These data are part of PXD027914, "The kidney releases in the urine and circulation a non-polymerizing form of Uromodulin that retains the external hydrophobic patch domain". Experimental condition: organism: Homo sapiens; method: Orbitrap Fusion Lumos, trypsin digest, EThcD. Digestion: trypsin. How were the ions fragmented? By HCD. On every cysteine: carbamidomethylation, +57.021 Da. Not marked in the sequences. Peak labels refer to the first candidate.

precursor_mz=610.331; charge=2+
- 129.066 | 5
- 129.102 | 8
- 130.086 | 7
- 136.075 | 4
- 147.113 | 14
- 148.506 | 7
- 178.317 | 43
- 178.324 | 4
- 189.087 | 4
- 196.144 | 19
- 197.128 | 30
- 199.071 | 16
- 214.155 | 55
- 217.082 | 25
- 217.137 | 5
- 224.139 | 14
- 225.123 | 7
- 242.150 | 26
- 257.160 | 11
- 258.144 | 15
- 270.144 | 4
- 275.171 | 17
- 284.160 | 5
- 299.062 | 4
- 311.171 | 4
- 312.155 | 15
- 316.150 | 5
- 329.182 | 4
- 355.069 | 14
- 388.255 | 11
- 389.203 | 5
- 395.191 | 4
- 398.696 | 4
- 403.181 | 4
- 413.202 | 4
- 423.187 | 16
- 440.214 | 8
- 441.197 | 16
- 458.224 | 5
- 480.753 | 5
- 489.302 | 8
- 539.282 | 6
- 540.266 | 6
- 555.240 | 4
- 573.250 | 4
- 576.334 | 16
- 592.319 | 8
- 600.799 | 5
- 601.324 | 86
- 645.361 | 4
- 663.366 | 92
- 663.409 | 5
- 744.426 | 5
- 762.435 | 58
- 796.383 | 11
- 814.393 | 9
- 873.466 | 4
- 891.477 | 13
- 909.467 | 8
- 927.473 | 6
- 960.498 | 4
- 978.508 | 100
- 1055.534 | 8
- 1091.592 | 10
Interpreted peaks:
147.11	y1 +K
275.17	y2 +Q
388.26	y3 +I
489.30	y4 +T
576.33	y5 +S
663.37	y6 +S
762.44	y7 +V
891.48	y8 +E
978.51	y9 +S
1091.59	y10 +L
242.15	b2 +QL
329.18	b3 +S
458.22	b4 +E
129.10	y1-18
130.09	y1-17
257.16	y2-18
258.14	y2-17
645.36	y6-18
744.43	y7-18
873.47	y8-18
960.50	y9-18
480.75	y9-18^2
224.14	b2-18
225.12	b2-17
311.17	b3-18
312.16	b3-17
440.21	b4-18
441.20	b4-17
539.28	b5-18
540.27	b5-17
814.39	b8-18
927.47	b9-18
1055.53	b10-18
214.16	a2
601.32	parent-18^2
189.09	internal-ST
199.07	internal-SE-18
217.08	internal-SE
316.15	internal-SEV
389.20	internal-SSTI
403.18	internal-SEVS
Sequences that fit:
1. QLSEVSSTIQK: 0.99
Modified residues: none | Calculated monoisotopic mass: 1218.6456 Da | Explained intensity: 77% | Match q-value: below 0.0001 | Stretches of unproven order: none